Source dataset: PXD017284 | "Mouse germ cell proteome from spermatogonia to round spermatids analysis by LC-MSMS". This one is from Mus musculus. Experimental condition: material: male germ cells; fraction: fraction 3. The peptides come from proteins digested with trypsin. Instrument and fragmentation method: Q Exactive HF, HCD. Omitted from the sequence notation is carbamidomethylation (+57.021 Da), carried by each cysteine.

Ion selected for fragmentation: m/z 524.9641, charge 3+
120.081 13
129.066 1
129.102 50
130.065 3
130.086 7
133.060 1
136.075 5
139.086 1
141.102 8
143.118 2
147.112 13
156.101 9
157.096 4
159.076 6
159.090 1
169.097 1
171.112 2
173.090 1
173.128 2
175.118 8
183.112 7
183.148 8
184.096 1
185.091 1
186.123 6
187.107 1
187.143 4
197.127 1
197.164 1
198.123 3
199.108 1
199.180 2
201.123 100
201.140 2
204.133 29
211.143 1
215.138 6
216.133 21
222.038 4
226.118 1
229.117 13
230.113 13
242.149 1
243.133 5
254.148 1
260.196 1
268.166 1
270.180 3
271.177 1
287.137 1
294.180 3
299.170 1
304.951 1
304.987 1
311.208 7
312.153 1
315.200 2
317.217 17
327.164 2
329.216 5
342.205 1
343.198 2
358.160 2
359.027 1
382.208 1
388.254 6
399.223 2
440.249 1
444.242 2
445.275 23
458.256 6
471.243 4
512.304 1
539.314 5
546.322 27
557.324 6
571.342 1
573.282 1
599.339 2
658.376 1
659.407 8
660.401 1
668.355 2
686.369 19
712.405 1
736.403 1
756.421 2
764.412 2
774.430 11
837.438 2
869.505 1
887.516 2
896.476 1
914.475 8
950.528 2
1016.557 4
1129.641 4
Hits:
* DISKLEIDLTGALGK (0.99)
Formula: C69H121N17O24; Precursor error: -4.2 ppm; Matched intensity: 78%; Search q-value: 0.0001; Source protein: Tetratricopeptide repeat protein 27 (Ttc27, Q8CD92)
Peak identities:
129.066: internal GA
129.102: y1-H2O
130.086: y1-NH3
143.118: internal LG-CO
147.112: y1
159.076: internal TG
171.112: internal LG
186.123: y2-H2O
187.107: y2-NH3
187.143: internal LT-CO
197.127: internal LT-H2O
198.123: internal SK-H2O
201.123: a2
204.133: y2
215.138: internal LT
216.133: internal SK
229.117: b2
230.113: internal TGA
242.149: internal GAL
243.133: internal LE
299.170: internal GALG
311.208: internal ISK-H2O
317.217: y3
329.216: internal ISK
343.198: internal LTGA
358.160: internal EID
388.254: y4
444.242: b4
445.275: y5
458.256: internal SKLE
471.243: internal LEID
539.314: b5-H2O
546.322: y6
557.324: b5
658.376: a6
659.407: y7
668.355: b6-H2O
686.369: b6
756.421: y8-H2O
774.430: y8
869.505: y9-H2O
887.516: y9
896.476: b8-H2O
914.475: b8
1016.557: y10
1129.641: y11